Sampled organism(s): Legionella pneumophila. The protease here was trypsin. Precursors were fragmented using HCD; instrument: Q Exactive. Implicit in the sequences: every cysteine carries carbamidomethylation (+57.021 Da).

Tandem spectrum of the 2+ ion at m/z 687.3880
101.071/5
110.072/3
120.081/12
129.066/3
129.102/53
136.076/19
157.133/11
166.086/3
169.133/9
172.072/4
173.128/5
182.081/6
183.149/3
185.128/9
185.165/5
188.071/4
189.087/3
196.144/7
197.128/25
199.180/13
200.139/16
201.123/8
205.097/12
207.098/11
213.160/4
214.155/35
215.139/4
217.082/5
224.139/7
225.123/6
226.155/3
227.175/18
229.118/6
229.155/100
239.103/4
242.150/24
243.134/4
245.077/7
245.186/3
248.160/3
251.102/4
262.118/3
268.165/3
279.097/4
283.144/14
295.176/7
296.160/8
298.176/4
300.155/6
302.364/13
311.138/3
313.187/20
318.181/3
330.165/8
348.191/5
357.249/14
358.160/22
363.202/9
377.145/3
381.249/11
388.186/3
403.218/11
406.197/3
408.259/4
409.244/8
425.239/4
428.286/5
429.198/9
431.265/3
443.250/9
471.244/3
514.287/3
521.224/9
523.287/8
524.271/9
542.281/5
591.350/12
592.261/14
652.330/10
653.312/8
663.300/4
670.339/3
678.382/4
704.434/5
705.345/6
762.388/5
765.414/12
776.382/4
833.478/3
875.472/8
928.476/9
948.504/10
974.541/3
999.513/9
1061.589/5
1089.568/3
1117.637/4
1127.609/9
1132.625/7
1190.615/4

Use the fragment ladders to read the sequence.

The precursor appears at m/z 687.3880 with charge 2+; its neutral mass is 1372.761 Da.

y series, reading in from the C-terminus, initial value water plus a proton (19.018):
y2 229.155: +210.137 = maybe L/I + P; order not shown
y3 357.249: +128.094 = K
y4 428.286: +71.037 = A
y5 591.350: +163.064 = Y
y6 704.434: +113.084 = L/I
y7 833.478: +129.044 = E
y8 948.504: +115.026 = D
y9 1061.589: +113.085 = L/I
y10 1132.625: +71.036 = A
Whole peptide (MH+) minus the last y ion: 241.14 = maybe L/I + Q; order not shown

b series, reading in from the N-terminus, initial value a proton (1.007):
b2 242.150: +241.143 = maybe L/I + Q; order not shown
b3 313.187: +71.037 = A
b? 670.339: +357.152 = a gap (residues unknown)

Reading, N- to C-terminus: [241.143 Da]ALDELYAK[210.137 Da] (unresolved stretches are given as masses). Read L as L or I.

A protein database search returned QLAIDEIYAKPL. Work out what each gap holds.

The gap of 241.143 is QL, calculated 241.143.
The gap of 210.137 is PL, calculated 210.137.
Whole peptide: calculated 1372.760 Da, measured 1372.761.

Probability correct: 0.99
Labelled peaks: 101.071 is a1; 136.076 is Y immonium; 157.133 is int LA-CO; 185.128 is int LA; 200.139 is int AK; 201.123 is int ID-CO; 214.155 is a2; 215.139 is int EI-CO; 217.082 is int DE-CO; 224.139 is b2-H2O; 225.123 is b2-NH3; 226.155 is int KP; 229.118 is int ID; 229.155 is y2; 242.150 is b2; 243.134 is int EI; 245.077 is int DE; 295.176 is b3-H2O; 296.160 is b3-NH3; 300.155 is int AID; 313.187 is b3; 348.191 is int IYA; 357.249 is y3; 358.160 is int IDE; 363.202 is int YAK; 388.186 is int EIY-H2O; 406.197 is int EIY; 408.259 is b4-H2O; 409.244 is b4-NH3; 428.286 is y4; 429.198 is int AIDE; 471.244 is int IDEI; 521.224 is int DEIY; 523.287 is b5-H2O; 524.271 is b5-NH3; 591.350 is y5; 652.330 is b6-H2O; 653.312 is b6-NH3; 670.339 is b6; 678.382 is prec-H2O^2; 704.434 is y6; 765.414 is b7-H2O; 833.478 is y7; 928.476 is b8-H2O; 948.504 is y8; 999.513 is b9-H2O; 1061.589 is y9; 1127.609 is b10-H2O; 1132.625 is y10